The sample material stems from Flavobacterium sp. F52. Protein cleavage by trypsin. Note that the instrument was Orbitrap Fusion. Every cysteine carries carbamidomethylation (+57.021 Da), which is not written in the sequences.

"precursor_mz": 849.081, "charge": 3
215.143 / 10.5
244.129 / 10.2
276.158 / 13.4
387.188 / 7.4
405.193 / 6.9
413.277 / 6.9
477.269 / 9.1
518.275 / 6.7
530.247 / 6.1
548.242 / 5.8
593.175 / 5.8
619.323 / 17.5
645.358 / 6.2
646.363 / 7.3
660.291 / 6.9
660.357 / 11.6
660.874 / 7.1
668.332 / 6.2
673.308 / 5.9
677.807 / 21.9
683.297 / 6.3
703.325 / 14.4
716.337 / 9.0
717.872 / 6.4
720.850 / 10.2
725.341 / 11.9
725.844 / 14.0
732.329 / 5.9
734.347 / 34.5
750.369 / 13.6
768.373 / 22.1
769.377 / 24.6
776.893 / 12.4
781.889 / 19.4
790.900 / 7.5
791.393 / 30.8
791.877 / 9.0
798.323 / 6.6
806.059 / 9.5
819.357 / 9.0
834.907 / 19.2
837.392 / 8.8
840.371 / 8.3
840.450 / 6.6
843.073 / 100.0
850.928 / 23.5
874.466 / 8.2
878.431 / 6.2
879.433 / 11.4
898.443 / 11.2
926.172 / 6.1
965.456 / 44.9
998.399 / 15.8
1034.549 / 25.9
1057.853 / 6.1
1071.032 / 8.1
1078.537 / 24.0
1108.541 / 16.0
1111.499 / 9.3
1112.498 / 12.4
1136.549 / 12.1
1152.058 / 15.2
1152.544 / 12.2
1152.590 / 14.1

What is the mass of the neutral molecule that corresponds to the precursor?
2544.221 Da = 3 × (m/z − 1.00728).

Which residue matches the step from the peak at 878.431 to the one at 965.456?
The match is serine (S): gap 87.025, residue mass 87.032.

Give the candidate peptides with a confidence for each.
1. EISTDHDAEIDKLISQMTLEEK (0.99)

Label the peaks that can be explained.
{"215.143": "a2+", "244.129": "int. DK", "276.158": "y2+", "387.188": "y3-H2O+", "405.193": "y3+", "518.275": "y4+", "619.323": "y5+", "660.357": "y11++", "677.807": "b12++", "683.297": "b6+", "717.872": "y12++", "725.341": "b13-H2O++", "725.844": "b13-NH3++", "734.347": "b13++", "750.369": "y6+", "768.373": "y20+++", "781.889": "b14-H2O++", "790.900": "b14++", "798.323": "b7+", "843.073": "precursor-H2O+++", "874.466": "y15++", "878.431": "y7+", "898.443": "b16++", "965.456": "y8+", "998.399": "b9+", "1071.032": "b19++", "1078.537": "y9+", "1108.541": "y19++", "1111.499": "b10+", "1112.498": "b10+ isotope", "1152.058": "y20++"}